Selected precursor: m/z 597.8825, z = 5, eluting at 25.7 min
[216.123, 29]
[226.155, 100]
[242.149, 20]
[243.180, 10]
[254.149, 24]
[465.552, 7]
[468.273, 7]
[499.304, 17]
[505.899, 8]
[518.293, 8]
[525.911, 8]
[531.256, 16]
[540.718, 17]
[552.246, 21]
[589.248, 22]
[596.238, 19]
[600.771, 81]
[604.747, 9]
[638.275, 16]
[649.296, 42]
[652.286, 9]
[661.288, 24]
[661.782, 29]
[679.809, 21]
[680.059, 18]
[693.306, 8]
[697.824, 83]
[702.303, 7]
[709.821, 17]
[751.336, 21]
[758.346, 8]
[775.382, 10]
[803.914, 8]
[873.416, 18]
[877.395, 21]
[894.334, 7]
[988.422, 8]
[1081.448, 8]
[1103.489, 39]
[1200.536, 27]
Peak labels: 242.149 int. IQ | 243.180 a2 | 254.149 b2-NH3 | 465.552 y12^3+ | 518.293 y4 | 531.256 b12^3+ | 552.246 y9^2+ | 600.771 y10^2+ | 649.296 y11^2+ | 697.824 y12^2+ | 877.395 y7 | 988.422 y8-H2O | 1103.489 y9 | 1200.536 y10
Hits:
1. [Carbamyl]-KVIQWC[Carbamidomethyl]THHKDDPPPPEDDENKEK (90%)
Chemical formula: C128H193N37O44S | Precursor mass error: +1.3 ppm | Share of listed intensity explained: 47% | Backbone bonds with an ion: 6 of 23

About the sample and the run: The analysed material came from Homo sapiens. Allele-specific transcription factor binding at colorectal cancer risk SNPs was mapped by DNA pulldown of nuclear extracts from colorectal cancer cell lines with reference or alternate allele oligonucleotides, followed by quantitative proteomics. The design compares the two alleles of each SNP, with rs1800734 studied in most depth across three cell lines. Conditions of this sample: strain: LoVo. The peptides result from digestion with trypsin. Ions fragmented via HCD.